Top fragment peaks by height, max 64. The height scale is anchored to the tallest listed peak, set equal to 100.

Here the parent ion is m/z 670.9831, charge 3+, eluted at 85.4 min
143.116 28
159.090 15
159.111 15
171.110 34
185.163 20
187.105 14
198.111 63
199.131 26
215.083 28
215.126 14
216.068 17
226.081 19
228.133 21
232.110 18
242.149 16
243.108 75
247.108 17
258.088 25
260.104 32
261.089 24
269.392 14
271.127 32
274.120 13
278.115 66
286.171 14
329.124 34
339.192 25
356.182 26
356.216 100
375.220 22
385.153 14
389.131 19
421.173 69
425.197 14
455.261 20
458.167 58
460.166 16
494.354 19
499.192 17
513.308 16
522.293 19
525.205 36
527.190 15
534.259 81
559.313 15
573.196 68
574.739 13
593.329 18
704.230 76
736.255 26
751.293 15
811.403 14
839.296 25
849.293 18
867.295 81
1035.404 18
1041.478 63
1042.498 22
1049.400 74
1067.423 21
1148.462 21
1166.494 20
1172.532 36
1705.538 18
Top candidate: MPC[+57.0215]AEDYLSVVLNQLC[+57.0215]V (90%)
Mods: carbamidomethylation on C3 and carbamidomethylation on C16; Chemical formula: C86H139N21O28S3; Theoretical neutral mass: 2009.9261 Da; Precursor mass error: +0.7 ppm; Explained intensity: 35%; Bonds covered: 7 of 16; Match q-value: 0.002; From protein: Albumin (ALB, P02768); Location: 470-486; Organism: Homo sapiens; Specificity: one end was not made by the enzyme; Stretches of unproven order: M1-C3, E5-D6, L8-S9, V11-L15, C16-V17
Assigned peaks:
260.104 y2-H2O
278.115 y2
329.124 PC[+57.0215]A internal
389.131 b3
455.261 VLNQ internal
458.167 PC[+57.0215]AE internal
460.166 b4
573.196 PC[+57.0215]AED internal
704.230 b6
736.255 PC[+57.0215]AEDY internal
839.296 a7
849.293 b7-H2O
867.295 b7
1049.400 b9-H2O
1067.423 b9
1148.462 b10-H2O
1166.494 b10

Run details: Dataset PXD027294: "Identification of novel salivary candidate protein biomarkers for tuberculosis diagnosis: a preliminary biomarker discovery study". The sample analysed here came from Homo sapiens. Peptides were produced with trypsin as the protease. The mass spectrometer used was Q Exactive, with HCD as the fragmentation method.